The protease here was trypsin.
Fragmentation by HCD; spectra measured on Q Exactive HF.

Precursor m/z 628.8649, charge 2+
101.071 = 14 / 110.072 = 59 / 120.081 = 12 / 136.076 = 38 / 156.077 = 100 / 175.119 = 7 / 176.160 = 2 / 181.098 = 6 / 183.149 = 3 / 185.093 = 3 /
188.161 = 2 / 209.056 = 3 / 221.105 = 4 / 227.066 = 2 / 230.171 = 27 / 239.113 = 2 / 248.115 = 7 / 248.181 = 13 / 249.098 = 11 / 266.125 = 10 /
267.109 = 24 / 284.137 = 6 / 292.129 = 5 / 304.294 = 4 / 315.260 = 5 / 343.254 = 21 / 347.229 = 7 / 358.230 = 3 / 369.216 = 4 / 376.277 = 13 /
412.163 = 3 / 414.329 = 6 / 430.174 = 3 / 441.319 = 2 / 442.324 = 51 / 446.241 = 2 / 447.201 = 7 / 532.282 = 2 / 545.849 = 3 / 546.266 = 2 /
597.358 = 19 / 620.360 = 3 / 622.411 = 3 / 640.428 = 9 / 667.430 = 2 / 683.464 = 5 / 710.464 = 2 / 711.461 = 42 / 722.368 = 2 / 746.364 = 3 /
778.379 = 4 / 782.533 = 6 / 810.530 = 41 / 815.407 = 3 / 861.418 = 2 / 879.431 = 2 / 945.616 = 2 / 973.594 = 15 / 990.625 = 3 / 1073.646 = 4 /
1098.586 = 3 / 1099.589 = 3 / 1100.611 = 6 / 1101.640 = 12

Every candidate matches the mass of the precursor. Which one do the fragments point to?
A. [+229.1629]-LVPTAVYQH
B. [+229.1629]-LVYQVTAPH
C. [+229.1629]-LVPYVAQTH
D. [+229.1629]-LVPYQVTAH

Best fit: A
How many b and y ions match? 11 for A, 5 for B, 5 for C and 5 for D.

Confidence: confident
Labelled peaks: 156.077 (y(1)+); 284.137 (y(2)+); 447.201 (y(3)+); 546.266 (y(4)+); 815.407 (y(7)+); 343.254 (b(1)+); 442.324 (b(2)+); 640.428 (b(4)+); 711.461 (b(5)+); 810.530 (b(6)+); 973.594 (b(7)+); 266.125 (y(2)-H2O+); 267.109 (y(2)-NH3+); 430.174 (y(3)-NH3+); 622.411 (b(4)-H2O+); 315.260 (a(1)+); 414.329 (a(2)+); 683.464 (a(5)+); 782.533 (a(6)+); 292.129 (int(YQ)); 369.216 (int(VPTA)); 101.071 (Q immonium); 110.072 (H immonium); 136.076 (Y immonium); 230.171 (intact tag)